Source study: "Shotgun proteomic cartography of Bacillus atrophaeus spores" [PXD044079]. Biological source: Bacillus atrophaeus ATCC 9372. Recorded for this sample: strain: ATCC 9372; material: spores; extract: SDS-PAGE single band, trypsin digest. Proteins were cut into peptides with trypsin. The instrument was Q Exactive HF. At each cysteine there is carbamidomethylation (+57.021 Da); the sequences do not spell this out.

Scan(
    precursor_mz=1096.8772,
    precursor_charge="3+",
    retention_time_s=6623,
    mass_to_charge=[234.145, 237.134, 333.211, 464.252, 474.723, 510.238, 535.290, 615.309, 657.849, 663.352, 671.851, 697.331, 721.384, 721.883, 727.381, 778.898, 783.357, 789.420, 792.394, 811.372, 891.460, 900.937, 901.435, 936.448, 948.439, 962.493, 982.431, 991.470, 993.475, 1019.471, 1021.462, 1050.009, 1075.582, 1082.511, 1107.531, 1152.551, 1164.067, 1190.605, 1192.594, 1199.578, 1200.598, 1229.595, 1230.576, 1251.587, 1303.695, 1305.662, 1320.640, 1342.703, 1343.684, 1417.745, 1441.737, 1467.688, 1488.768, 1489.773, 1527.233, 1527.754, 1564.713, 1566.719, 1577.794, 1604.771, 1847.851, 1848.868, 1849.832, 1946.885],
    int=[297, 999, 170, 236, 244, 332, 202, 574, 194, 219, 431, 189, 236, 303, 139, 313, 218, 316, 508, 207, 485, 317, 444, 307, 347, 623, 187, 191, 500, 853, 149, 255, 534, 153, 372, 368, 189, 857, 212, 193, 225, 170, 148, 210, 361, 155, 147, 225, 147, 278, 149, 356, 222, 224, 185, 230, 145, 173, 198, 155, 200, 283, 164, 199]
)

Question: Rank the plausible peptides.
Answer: HVSMELGGHAPLIVDEDANLDLAVEQAMVSK [almost certain, 99%]

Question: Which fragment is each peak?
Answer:
234.145: y2
237.134: b2
333.211: y3
464.252: y4
474.723: b9²⁺
510.238: b10²⁺
535.290: y5
615.309: b12²⁺
663.352: y6
671.851: b13²⁺
697.331: b6
721.384: b14²⁺
721.883: b14²⁺ 13C
778.898: b15²⁺
792.394: y7
811.372: b8
891.460: y8
900.937: b17²⁺
901.435: b17²⁺ 13C
936.448: b18²⁺
948.439: b9
962.493: y9
991.470: a10
993.475: b19²⁺
1019.471: b10
1050.009: b20²⁺
1075.582: y10
1107.531: b21²⁺
1164.067: b22²⁺
1190.605: y11
1199.578: b23²⁺
1229.595: b12
1303.695: y12
1342.703: b13
1417.745: y13
1441.737: b14
1488.768: y14
1489.773: y14 13C
1847.851: y17
1848.868: y17 13C

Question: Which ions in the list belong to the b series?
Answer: b2, b6, b8, b9, b10, b12, b13, b14, b15, b17, b18, b19, b20, b21, b22 and b23.

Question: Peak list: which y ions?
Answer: y2, y3, y4, y5, y6, y7, y8, y9, y10, y11, y12, y13, y14 and y17.

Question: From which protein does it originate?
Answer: Aldehyde dehydrogenase (BATR1942_20665, A0ABN3ZJD4), residues 228 to 258.